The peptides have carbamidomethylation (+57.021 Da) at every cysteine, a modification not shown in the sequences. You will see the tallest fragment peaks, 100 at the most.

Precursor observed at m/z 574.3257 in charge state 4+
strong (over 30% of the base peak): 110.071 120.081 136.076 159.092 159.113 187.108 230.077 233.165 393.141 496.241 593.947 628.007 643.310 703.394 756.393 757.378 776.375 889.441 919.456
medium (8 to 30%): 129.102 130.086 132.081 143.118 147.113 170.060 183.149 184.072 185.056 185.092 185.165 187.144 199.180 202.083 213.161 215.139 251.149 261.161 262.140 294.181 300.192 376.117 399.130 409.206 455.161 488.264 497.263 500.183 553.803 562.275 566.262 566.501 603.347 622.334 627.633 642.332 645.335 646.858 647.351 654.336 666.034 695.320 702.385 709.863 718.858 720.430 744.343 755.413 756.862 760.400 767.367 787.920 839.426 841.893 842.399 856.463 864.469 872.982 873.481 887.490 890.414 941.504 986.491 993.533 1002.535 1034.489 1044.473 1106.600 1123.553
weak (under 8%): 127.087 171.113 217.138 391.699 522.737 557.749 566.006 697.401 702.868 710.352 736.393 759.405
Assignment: SVIIHGIGPQSVLHTLTQHTR
Probability: 0.99
Formula: C101H168N32O29 | Calculated mass: 2293.2655 Da | Precursor error: +3.6 ppm | Share of listed intensity explained: 25% | Bonds covered: 13 of 20 | Source protein: WD repeat, SAM and U-box domain-containing protein 1 (Wdsub1, Q9D0I6) | Protein's organism: Mus musculus | Precursor neutral mass: 2293.274 Da | Order not fixed by the main ion series: S1-V2, G6-I7, P9-Q10, T17-R21
Annotation: y5 642.332, y6 755.413, y7 856.463, y8 993.533, y8²⁺ 497.263, y9 1106.600, y9²⁺ 553.803, y10²⁺ 603.347, y11²⁺ 646.858, y13²⁺ 759.405, y14²⁺ 787.920, y16²⁺ 872.982, y17²⁺ 941.504, y17³⁺ 628.007, y19³⁺ 703.394, b2 187.108, b3 300.192, b7 720.430, y4-H2O²⁺ 262.140, y7-NH3 839.426, y8-H2O²⁺ 488.264, y12-NH3²⁺ 702.385, y16-NH3²⁺ 864.469, a2 159.113, imm H 110.071, y16²⁺ M+1 873.481

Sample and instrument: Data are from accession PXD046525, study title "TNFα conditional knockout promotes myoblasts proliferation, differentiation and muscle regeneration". The sample originates from Mus musculus. Conditions of this sample: material: primary myoblasts; genotype: floxed control (Tnf flox); time: 2 days differentiation; extract: cytoplasmic protein fraction. The digesting enzyme was trypsin. Acquired on Orbitrap Exploris 480 with HCD.